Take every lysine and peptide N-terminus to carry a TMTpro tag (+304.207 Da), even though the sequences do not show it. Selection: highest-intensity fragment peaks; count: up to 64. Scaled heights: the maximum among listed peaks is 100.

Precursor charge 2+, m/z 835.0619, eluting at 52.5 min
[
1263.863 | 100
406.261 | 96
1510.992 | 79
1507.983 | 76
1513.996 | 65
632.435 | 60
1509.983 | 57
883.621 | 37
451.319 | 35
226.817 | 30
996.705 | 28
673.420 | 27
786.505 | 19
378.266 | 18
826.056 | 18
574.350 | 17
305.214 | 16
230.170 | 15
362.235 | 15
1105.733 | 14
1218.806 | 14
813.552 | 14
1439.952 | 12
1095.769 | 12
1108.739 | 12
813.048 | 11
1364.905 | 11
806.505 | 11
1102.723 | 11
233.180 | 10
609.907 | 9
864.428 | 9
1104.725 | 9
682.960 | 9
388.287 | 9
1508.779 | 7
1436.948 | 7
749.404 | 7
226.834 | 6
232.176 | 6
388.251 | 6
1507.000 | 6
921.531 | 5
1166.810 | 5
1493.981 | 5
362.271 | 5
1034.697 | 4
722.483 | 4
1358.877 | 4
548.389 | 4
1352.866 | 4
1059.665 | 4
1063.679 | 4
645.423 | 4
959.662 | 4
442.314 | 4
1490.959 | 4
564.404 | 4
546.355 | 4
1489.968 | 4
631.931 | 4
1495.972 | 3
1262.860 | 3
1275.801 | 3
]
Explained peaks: [(451.319, "y1"), (883.621, "y2"), (996.705, "y3"), (1095.769, "y4"), (548.389, "y4^2+"), (1166.810, "y5"), (1263.863, "y6"), (632.435, "y6^2+"), (406.261, "b1"), (574.350, "b3"), (673.420, "b4"), (786.505, "b5"), (1218.806, "b6"), (609.907, "b6^2+"), (378.266, "a1"), (546.355, "a3"), (645.423, "a4"), (826.056, "prec-H2O^2+"), (813.552, "PAVIK internal"), (305.214, "whole tag")]
Peptide call: TPAVIKK
P(correct): 0.99
Calculated mass: 1668.1120 Da | Error: -1.6 ppm | Explained intensity: 48% | Cleavages seen: 6 of 6 | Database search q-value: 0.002

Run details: The proteins were cleaved with trypsin. Measurements were performed with Orbitrap Fusion Lumos as the instrument.